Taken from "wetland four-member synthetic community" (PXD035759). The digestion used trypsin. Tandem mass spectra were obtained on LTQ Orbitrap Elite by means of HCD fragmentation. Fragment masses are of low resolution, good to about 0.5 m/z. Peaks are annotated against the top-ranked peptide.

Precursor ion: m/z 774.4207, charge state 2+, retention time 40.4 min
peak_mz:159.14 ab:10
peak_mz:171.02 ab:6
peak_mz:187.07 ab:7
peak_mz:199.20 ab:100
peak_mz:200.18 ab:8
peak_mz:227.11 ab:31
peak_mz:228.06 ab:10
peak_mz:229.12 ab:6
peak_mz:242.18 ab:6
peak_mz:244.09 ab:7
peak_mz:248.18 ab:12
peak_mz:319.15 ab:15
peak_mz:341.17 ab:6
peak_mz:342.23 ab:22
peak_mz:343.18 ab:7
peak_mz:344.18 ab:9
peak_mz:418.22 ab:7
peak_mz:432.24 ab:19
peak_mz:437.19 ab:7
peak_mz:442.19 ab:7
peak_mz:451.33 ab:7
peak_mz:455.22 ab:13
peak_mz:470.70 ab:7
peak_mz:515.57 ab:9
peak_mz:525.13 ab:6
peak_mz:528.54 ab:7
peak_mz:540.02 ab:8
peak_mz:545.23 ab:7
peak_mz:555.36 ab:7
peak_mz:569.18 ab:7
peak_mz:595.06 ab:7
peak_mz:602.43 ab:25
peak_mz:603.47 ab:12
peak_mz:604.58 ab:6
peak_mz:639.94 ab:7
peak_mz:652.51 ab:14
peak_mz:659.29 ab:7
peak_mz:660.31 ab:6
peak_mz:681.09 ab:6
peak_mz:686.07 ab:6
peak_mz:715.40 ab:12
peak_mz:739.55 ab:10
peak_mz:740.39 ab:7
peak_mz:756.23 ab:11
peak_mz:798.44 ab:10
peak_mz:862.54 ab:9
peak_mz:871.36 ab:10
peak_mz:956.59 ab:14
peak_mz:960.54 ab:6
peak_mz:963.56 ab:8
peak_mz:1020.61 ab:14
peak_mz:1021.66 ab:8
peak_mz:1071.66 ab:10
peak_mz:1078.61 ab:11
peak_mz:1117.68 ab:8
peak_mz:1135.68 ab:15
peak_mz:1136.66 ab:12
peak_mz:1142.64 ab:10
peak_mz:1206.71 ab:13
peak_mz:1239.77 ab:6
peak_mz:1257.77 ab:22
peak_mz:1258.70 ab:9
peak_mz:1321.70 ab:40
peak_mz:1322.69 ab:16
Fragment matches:
248.18 y2+ +TK
319.15 y3+ +A
432.24 y4+ +L
602.43 y6+ +GI
715.40 y7+ +I
862.54 y8+ +M[+15.9949]
963.56 y9+ +T
1020.61 y10+ +G
1135.68 y11+ +D
1206.71 y12+ +A
1321.70 y13+ +D
227.11 b2+ +LI
342.23 b3+ +D
1117.68 y11-H2O+
652.51 y13-H2O++
199.20 a2+
603.47 y6+ isotope
1021.66 y10+ isotope
1136.66 y11+ isotope
1322.69 y13+ isotope
Proposed peptide: LIDADGTM[+15.9949]IGILATK (0.99)
Mods: oxidation on M8
Calculated monoisotopic mass: 1546.8276 Da
Share of listed intensity explained: 53%
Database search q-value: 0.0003
Observed mass: 1546.827 Da
Order taken from the database: G10-I11, T14-K15